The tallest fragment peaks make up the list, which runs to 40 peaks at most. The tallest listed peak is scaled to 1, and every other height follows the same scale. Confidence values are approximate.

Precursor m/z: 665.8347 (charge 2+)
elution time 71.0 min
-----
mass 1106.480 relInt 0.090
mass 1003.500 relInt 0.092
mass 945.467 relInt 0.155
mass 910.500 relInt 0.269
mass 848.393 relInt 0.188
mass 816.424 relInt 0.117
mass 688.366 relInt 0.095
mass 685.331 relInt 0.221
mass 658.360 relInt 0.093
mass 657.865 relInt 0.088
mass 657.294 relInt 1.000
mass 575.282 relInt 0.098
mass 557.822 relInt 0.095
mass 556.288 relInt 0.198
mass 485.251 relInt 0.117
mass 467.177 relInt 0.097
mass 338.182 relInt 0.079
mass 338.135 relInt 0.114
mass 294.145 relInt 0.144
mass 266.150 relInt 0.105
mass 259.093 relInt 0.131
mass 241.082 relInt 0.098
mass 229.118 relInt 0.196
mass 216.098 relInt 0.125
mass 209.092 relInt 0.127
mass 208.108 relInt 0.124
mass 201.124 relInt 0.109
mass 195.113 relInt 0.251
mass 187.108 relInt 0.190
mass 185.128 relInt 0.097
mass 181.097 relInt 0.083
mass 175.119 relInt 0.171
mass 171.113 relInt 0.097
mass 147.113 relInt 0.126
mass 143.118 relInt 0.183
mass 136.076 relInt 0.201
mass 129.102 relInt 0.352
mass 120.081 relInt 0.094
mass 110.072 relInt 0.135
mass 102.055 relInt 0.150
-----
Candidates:
- GISQEQLNEFR[+10.0083] 90%
Precursor error: -0.3 ppm; Intensity explained: 17%; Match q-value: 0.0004; Precursor neutral mass: 1329.655 Da
Fragment assignments:
-----
mass 1106.480 relInt 0.090 ann ?
mass 1003.500 relInt 0.092 ann ?
mass 945.467 relInt 0.155 ann y7
mass 910.500 relInt 0.269 ann ?
mass 848.393 relInt 0.188 ann ?
mass 816.424 relInt 0.117 ann y6
mass 688.366 relInt 0.095 ann y5
mass 685.331 relInt 0.221 ann ?
mass 658.360 relInt 0.093 ann ?
mass 657.865 relInt 0.088 ann ?
mass 657.294 relInt 1.000 ann ?
mass 575.282 relInt 0.098 ann y4
mass 557.822 relInt 0.095 ann ?
mass 556.288 relInt 0.198 ann ?
mass 485.251 relInt 0.117 ann ?
mass 467.177 relInt 0.097 ann ?
mass 338.182 relInt 0.079 ann ?
mass 338.135 relInt 0.114 ann ?
mass 294.145 relInt 0.144 ann ?
mass 266.150 relInt 0.105 ann ?
mass 259.093 relInt 0.131 ann ?
mass 241.082 relInt 0.098 ann ?
mass 229.118 relInt 0.196 ann ?
mass 216.098 relInt 0.125 ann ?
mass 209.092 relInt 0.127 ann ?
mass 208.108 relInt 0.124 ann ?
mass 201.124 relInt 0.109 ann ?
mass 195.113 relInt 0.251 ann ?
mass 187.108 relInt 0.190 ann ?
mass 185.128 relInt 0.097 ann y1
mass 181.097 relInt 0.083 ann ?
mass 175.119 relInt 0.171 ann ?
mass 171.113 relInt 0.097 ann b2
mass 147.113 relInt 0.126 ann ?
mass 143.118 relInt 0.183 ann a2
mass 136.076 relInt 0.201 ann ?
mass 129.102 relInt 0.352 ann ?
mass 120.081 relInt 0.094 ann imm(F)
mass 110.072 relInt 0.135 ann ?
mass 102.055 relInt 0.150 ann imm(E)
-----

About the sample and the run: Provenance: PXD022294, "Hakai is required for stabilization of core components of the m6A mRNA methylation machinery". The analysed material came from Drosophila melanogaster. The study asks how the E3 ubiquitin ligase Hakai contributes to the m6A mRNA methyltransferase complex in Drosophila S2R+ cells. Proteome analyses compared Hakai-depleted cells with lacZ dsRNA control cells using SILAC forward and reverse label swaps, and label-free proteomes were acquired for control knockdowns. Conditions of this sample: strain: S2R+; material: cells; silac mix: Hakai knockdown (heavy) vs lacZ control knockdown (light), forward. Proteolysis: trypsin. Instrument: Q Exactive Plus; fragmentation: HCD.